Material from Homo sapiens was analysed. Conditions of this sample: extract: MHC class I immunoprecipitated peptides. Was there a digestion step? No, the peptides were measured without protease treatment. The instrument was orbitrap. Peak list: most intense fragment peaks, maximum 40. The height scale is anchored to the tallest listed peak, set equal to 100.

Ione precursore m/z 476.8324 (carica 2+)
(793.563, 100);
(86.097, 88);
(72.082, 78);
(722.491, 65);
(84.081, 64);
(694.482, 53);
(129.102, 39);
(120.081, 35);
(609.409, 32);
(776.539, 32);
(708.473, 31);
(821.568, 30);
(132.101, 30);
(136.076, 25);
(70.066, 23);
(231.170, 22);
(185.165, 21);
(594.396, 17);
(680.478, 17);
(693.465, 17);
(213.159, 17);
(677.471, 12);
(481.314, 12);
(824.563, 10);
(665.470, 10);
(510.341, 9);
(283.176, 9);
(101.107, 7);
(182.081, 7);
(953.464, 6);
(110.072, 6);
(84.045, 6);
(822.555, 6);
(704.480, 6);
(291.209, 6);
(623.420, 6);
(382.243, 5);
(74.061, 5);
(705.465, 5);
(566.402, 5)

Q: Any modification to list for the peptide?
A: No, none.

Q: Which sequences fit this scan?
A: KPGKVVLVL
Confidence: almost certain

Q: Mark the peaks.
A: 793.563 [a8], 86.097 [L/I immonium], 72.082 [V immonium], 722.491 [b7], 84.081 [K-NH3 immonium], 609.409 [b6], 821.568 [b8], 132.101 [y1], 70.066 [P immonium], 231.170 [y2], 594.396 [int PGKVVL], 213.159 [y2-H2O], 481.314 [int PGKVV], 824.563 [y8], 510.341 [b5], 283.176 [b3], 101.107 [a1], 704.480 [b7-H2O], 382.243 [int PGKV], 705.465 [b7-NH3]